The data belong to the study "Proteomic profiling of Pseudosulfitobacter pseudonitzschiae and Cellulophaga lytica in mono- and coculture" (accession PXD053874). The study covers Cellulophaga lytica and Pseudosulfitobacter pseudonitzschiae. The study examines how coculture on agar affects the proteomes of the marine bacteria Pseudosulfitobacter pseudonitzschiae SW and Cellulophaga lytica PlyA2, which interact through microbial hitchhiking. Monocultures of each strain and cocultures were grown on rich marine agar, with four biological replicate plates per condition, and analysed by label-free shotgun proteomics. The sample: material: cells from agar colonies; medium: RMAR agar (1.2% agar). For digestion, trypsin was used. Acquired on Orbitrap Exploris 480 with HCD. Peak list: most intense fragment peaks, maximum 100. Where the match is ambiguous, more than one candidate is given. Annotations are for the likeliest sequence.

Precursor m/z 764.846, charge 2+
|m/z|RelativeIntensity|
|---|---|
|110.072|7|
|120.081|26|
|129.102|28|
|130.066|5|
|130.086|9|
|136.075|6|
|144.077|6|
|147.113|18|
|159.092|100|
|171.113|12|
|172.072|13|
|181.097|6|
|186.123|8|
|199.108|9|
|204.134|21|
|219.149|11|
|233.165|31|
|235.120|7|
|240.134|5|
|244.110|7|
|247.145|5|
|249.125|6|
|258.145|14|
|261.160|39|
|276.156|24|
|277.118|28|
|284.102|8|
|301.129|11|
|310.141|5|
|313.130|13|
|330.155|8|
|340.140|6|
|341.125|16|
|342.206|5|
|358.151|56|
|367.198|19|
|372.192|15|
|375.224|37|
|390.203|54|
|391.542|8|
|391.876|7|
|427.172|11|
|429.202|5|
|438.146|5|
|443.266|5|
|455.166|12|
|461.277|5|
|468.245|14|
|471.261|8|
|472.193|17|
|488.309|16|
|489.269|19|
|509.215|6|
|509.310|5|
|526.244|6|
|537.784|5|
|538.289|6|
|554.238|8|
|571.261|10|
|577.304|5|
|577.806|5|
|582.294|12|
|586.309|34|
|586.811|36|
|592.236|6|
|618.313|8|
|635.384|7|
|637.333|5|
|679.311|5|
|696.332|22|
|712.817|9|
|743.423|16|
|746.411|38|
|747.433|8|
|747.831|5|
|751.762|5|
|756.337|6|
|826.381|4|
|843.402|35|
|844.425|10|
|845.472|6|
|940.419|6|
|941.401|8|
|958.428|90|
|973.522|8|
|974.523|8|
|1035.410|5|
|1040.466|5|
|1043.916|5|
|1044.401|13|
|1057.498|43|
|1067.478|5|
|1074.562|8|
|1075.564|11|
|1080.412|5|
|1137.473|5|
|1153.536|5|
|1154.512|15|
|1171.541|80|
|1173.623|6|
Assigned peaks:
ion	m/z
y1 +K	147.113
y2 +G	204.134
y3 +Y	367.198
y4 +T	468.245
y5 +N	582.294
y6 +N	696.332
y7 +F	843.402
y8 +D	958.428
y9 +V	1057.498
y10 +N	1171.541
y11^2 +W	679.311
b2 +NG	172.072
b3 +W	358.151
b4 +N	472.193
b5 +V	571.261
y1-H2O	129.102
y1-NH3	130.086
y2-H2O	186.123
y7-NH3	826.381
y8-H2O	940.419
y8-NH3	941.401
y9-NH3	1040.466
y10-H2O	1153.536
y10-NH3	1154.512
b3-H2O	340.140
b3-NH3	341.125
b4-NH3	455.166
b5-NH3	554.238
a2	144.077
a3	330.155
prec-NH3^2	756.337
int. GW	244.110
int. WN	301.129
immonium F	120.081
immonium Y	136.075
immonium W	159.092
ID: NGWNVDFNNTYGK
How sure: very high, 99%
Competing matches: none close
Calculated mass: 1527.6743 Da | Bonds covered: 11 of 12 | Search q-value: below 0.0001 | Protein match: TonB-dependent receptor (Celly_2987, F0RCS2) | Organism: Cellulophaga lytica | Measured neutral mass: 1527.677 Da | Order not shown by the fragments: N1-G2